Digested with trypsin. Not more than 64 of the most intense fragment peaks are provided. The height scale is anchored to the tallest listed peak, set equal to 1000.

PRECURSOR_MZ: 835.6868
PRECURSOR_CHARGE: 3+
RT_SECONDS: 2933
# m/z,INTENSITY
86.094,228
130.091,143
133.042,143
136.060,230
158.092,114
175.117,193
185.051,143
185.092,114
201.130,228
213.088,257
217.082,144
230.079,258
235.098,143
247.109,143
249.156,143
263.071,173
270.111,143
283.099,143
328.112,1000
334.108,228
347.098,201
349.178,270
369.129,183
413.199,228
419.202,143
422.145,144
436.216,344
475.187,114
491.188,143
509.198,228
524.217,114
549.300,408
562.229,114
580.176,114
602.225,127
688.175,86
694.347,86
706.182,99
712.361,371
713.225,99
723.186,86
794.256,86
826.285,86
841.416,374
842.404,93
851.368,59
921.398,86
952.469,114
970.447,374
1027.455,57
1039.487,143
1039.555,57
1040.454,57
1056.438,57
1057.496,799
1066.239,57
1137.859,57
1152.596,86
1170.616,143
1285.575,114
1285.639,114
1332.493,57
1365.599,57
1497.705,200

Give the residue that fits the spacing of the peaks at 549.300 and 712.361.
The gap equals 163.061 and corresponds to tyrosine (Y), which has a residue mass of 163.063.

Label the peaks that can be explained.
imm. L/I: 86.094
imm. C(cam): 133.042
y1-NH3+: 158.092
y1+: 175.117
int. PD-CO: 185.092
int. PD: 213.088
int. SE: 217.082
b2+: 230.079
int. DM(+15.99): 263.071
int. PDD: 328.112
int. ADM(+15.99): 334.108
int. C(+57.02)AD: 347.098
y3+: 349.178
y4-NH3+: 419.202
y4+: 436.216
y5+: 549.300
y6-H2O+: 694.347
b6-NH3+: 706.182
y6+: 712.361
b6+: 723.186
b7+: 794.256
y7+: 841.416
y8-H2O+: 952.469
y8+: 970.447
y9-H2O+: 1039.487
y9-NH3+: 1040.454
y9+: 1057.496
y10-H2O+: 1152.596
y11+: 1285.575
y13+: 1497.705

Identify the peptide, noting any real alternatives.
DNC(+57.02)ADM(+15.99)ALTPDDISEEYISSSR 99%

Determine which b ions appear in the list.
b2, b6 and b7.

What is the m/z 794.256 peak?
mz=794.256; ion=b7+; description=the first 7 residues (DNCADMA), charge 1+

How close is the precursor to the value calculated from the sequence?
Computed m/z 835.6846, giving +2.7 ppm error.

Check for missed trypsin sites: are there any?
No missed cleavages.